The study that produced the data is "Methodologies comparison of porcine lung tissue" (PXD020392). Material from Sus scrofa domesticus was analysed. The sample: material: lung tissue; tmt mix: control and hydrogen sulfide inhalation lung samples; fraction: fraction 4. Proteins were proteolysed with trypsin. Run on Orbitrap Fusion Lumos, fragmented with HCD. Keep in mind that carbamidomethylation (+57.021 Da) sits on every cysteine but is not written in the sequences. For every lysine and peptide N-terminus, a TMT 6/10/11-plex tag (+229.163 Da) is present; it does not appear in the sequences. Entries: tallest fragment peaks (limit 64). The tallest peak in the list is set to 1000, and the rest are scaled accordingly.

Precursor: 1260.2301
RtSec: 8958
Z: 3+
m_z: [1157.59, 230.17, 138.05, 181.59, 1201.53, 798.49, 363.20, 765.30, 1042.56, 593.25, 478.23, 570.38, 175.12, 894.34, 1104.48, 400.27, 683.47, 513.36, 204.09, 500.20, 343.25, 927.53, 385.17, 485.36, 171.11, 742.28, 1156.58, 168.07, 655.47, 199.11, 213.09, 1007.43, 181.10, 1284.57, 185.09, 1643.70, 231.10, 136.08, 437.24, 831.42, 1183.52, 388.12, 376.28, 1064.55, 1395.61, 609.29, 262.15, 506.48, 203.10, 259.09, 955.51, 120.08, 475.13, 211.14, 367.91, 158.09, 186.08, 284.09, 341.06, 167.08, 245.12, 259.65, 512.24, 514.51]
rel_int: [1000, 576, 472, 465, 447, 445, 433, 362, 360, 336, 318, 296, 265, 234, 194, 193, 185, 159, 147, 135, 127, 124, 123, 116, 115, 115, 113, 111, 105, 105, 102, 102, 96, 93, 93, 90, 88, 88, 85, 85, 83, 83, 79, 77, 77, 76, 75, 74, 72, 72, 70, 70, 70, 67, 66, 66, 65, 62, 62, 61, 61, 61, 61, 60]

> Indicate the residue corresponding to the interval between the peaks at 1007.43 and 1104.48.
Observed difference: 97.05. Matching residue: proline (P). Residue mass: 97.05.

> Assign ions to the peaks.
ion	m/z
y1	175.12
y2	262.15
y3	363.20
y4	478.23
y5	593.25
y7	765.30
y8	894.34
y9	1007.43
y10	1104.48
y11	1201.53
b1	343.25
b2	400.27
b3	513.36
b4	570.38
b5	683.47
b6	798.49
b7	927.53
b8	1042.56
b9	1157.59
y1-NH3	158.09
y2-NH3	245.12
y11-H2O	1183.52
y12-CH4SO	1284.57
y15-CH4SO	1643.70
a3	485.36
a5	655.47
internal-GL	171.11
internal-PT-H2O	181.10
internal-DP-CO	185.09
internal-PT	199.11
internal-TE-CO	203.10
internal-PL	211.14
internal-DP	213.09
internal-TE	231.10
internal-EE	259.09
internal-DPTA	385.17
internal-PPLE	437.24
internal-DEDD	475.13
internal-PTADD	500.20
internal-PLEGD	512.24
internal-PPLEGD	609.29
cleaved tag	230.17

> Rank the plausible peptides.
LGLGIDEDDPTADDSSAAVTEEM(+15.99)PPLEGDDDTSR, 99%

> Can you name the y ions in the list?
y1, y2, y3, y4, y5, y7, y8, y9, y10 and y11.

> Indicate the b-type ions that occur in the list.
b1, b2, b3, b4, b5, b6, b7, b8 and b9.